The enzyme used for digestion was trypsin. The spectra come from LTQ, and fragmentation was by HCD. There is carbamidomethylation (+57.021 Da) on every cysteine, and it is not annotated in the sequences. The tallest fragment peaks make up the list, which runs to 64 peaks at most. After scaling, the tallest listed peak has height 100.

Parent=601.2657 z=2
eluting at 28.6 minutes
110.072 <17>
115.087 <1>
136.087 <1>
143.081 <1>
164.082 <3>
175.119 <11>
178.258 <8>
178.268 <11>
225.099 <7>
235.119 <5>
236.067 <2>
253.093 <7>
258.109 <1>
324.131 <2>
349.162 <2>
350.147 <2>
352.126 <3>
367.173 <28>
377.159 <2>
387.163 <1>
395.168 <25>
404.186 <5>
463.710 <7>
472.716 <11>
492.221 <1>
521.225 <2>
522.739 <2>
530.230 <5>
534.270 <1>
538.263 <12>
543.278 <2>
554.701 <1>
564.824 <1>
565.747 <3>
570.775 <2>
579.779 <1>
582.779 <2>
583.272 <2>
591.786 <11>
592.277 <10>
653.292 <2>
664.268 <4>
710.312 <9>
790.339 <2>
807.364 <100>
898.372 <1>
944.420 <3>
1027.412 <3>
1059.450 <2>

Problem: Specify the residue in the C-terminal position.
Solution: The residue is arginine (R).

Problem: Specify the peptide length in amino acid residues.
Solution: 11 residues in total.

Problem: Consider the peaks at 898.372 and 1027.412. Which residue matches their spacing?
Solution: Spacing 129.040 -> glutamate (E), residue mass 129.043.

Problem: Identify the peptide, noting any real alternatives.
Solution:
#1 AADHPGDAYER [very strong]

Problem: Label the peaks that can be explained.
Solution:
175.119,y1
538.263,y4
653.292,y5
710.312,y6
807.364,y7
404.186,y7²⁺
944.420,y8
472.716,y8²⁺
1059.450,y9
530.230,y9²⁺
565.747,y10²⁺
143.081,b2
258.109,b3
395.168,b4
492.221,b5
664.268,b7
898.372,b9
1027.412,b10
790.339,y7-NH3
463.710,y8-H2O²⁺
377.159,b4-H2O
115.087,a2
367.173,a4
225.099,int(DH-CO)
235.119,int(HP)
253.093,int(DH)
324.131,int(ADH)
350.147,int(DHP)
110.072,immonium H